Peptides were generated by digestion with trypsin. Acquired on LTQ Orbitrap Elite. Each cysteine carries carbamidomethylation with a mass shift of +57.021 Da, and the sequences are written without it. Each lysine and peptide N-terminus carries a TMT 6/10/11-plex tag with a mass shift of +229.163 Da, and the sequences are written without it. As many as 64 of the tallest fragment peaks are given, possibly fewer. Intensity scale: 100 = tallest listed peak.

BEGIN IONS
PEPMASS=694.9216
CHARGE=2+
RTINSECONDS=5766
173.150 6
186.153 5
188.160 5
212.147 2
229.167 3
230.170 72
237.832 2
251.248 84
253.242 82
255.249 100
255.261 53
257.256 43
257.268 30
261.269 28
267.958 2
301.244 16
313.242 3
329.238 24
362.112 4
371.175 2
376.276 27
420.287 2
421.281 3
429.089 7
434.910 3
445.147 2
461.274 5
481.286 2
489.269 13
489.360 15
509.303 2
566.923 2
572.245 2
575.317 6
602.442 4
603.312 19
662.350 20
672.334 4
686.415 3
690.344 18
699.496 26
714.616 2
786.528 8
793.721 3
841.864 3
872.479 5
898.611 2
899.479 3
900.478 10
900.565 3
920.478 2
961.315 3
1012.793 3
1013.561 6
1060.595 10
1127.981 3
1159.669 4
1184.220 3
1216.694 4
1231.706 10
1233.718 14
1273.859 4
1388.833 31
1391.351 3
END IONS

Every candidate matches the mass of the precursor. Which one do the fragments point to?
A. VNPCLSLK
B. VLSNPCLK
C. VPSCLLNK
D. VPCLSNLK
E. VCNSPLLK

Candidate E, VCNSPLLK. Count the b and y ions that match: 6 for A, 6 for B, 4 for C, 6 for D and 13 for E.

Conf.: very high
Ion assignments: 376.276 is y1, 489.360 is y2, 602.442 is y3, 699.496 is y4, 786.528 is y5, 900.565 is y6, 1060.595 is y7, 329.238 is b1, 489.269 is b2, 603.312 is b3, 690.344 is b4, 900.478 is b6, 1013.561 is b7, 672.334 is b4-H2O, 301.244 is a1, 461.274 is a2, 575.317 is a3, 662.350 is a4, 1388.833 is p, 362.112 is int CNS, 230.170 is whole tag